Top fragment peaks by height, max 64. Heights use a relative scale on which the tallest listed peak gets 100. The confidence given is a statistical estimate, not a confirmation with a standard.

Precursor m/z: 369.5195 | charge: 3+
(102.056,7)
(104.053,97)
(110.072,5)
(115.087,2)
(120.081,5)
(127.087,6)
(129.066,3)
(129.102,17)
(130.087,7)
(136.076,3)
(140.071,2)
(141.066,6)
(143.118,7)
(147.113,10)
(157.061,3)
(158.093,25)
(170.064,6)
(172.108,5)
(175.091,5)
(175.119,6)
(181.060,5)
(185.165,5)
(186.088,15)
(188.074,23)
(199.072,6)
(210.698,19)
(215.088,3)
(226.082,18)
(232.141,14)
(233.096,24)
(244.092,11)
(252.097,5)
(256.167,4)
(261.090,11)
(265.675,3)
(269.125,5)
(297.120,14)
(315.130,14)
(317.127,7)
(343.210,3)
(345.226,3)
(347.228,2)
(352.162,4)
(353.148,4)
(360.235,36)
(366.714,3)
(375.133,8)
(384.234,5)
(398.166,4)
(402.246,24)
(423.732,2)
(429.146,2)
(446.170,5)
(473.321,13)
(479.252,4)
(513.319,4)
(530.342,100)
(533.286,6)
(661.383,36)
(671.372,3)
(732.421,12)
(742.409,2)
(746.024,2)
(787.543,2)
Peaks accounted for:
147.11 y1 +K
360.24 y3 +GR
473.32 y4 +L
530.34 y5 +G
265.68 y5^2+
661.38 y6 +M
732.42 y7 +A
366.71 y7^2+
423.73 y8^2+ +N
261.09 b2 +ME
375.13 b3 +N
446.17 b4 +A
129.10 y1-H2O
130.09 y1-NH3
343.21 y3-NH3
172.11 y3-NH3^2+
513.32 y5-NH3
479.25 y9-H2O^2+
429.15 b4-NH3
233.10 a2
158.09 internal-NA-CO
186.09 internal-NA
226.08 internal-EN-H2O
244.09 internal-EN
297.12 internal-ENA-H2O
315.13 internal-ENA
317.13 internal-NAM
384.23 internal-GLGR
102.06 imm E
104.05 imm M
Call: MENAMGLGRK 99%
Modifications: none
Formula: C44H79N15O14S2
Monoisotopic mass: 1105.5372 Da
Cleavages seen: 7 of 9
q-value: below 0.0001
Protein match: Tryptophan--tRNA ligase (trpS, P21656)
Position in protein: 319-328
Protein's organism: Bacillus subtilis
Neutral mass: 1105.537 Da
Residues the ladder does not order: M1-E2, G8-R9

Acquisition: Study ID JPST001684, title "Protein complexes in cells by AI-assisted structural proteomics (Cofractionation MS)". Sample source (organism): Bacillus subtilis subsp. subtilis str. 168. Experimental condition: strain: 168. For digestion, trypsin was used. The data come from Q Exactive.